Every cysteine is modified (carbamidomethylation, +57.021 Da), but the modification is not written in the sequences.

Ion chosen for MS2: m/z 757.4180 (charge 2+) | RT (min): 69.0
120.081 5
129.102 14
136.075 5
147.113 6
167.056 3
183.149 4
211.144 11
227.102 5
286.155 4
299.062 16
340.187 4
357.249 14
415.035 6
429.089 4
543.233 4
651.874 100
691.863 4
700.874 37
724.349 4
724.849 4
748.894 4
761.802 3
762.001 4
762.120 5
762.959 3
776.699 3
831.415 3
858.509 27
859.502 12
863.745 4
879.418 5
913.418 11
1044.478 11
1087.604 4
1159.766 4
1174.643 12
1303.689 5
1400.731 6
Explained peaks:
mz,ion
700.874,y13^2
858.509,y8
129.102,y1-H2O
357.249,y3
1174.643,y11
211.144,b2
147.113,y1
1400.731,y13
120.081,F immonium
1303.689,y12
1087.604,y10
691.863,y13-H2O^2
748.894,parent-NH3^2
340.187,b3
183.149,a2
Best match: IPESTQPGTVFPLK
Estimated probability: 0.99
Other candidates: none found
PTMs: none
Chemical formula: C70H112N16O21
Precursor error: +1.8 ppm
Explained intensity: 41%
Protein match: Protocadherin beta-5 (PCDHB5, Q9Y5E4)
Taxon: Homo sapiens

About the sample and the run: Taxonomy: Homo sapiens. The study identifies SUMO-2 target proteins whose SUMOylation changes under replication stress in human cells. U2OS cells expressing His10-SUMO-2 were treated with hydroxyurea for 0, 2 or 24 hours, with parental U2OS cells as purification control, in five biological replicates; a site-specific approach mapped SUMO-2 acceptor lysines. Sample details: strain: U2OS; extract: His10-SUMO-2 conjugate purification (denaturing). The peptides come from proteins digested with trypsin. Fragmentation used: HCD.